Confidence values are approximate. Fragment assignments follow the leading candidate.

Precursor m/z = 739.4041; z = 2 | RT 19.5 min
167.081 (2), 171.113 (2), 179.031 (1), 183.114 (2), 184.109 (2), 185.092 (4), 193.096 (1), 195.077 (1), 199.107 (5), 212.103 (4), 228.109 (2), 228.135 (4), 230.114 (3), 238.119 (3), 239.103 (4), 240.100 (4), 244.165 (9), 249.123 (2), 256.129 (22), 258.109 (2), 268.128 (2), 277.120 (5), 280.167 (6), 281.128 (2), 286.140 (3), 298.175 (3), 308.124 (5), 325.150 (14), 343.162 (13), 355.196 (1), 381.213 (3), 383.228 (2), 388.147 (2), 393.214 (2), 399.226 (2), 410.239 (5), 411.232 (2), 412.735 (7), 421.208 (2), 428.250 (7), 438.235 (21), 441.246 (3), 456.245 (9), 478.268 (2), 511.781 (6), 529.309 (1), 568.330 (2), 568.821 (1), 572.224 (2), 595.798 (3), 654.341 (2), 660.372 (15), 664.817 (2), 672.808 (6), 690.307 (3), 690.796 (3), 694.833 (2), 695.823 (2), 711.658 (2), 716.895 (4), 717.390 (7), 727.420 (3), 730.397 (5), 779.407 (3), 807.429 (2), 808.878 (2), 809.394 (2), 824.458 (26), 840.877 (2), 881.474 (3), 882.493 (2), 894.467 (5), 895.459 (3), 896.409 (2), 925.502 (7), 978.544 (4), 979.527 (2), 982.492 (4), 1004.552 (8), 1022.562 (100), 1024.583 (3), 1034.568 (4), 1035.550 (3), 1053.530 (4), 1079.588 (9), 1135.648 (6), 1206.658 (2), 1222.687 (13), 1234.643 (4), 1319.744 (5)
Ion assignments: 167.08 internal PS-18; 171.11 internal PT-28; 185.09 internal PS; 199.11 internal PT; 228.14 a(2); 238.12 b(2)-18; 244.17 y(2); 256.13 b(2); 280.17 internal PSL-18; 298.18 internal PSL; 325.15 b(3)-18; 343.16 b(3); 355.20 y(3)-18; 393.21 internal PTPP; 399.23 internal SLPT; 412.74 y(7)^2+; 428.25 a(4); 438.24 b(4)-18; 456.25 b(4); 511.78 y(9)^2+; 529.31 y(4); 568.33 y(10)^2+; 654.34 b(6); 660.37 y(12)^2+; 727.42 y(6); 730.40 precursor-18^2+; 807.43 y(7)-17; 824.46 y(7); 925.50 y(8); 1004.55 y(9)-18; 1022.56 y(9); 1135.65 y(10); 1222.69 y(11); 1234.64 b(11); 1319.74 y(12)
Sequence: [+57.0215]-TPSLPTPPTREPK
How sure: 0.85
Mods: carbamidomethylation on the N-terminus
Matched intensity: 68%
Protein match: Microtubule-associated protein tau (MAPT, P10636)
Protein positions: 529-541
Observed mass: 1476.794 Da
Residues the ladder does not order: P8-T9, R10-E11, P12-K13

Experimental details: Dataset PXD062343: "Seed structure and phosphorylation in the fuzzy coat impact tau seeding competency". Derived from Homo sapiens. Sample details: treatment: GSK3 beta + SAPK4 (MAPK13) + CK1 delta kinases. The protein sample was treated with trypsin for digestion. Data were collected with HCD fragmentation on Orbitrap Exploris 480.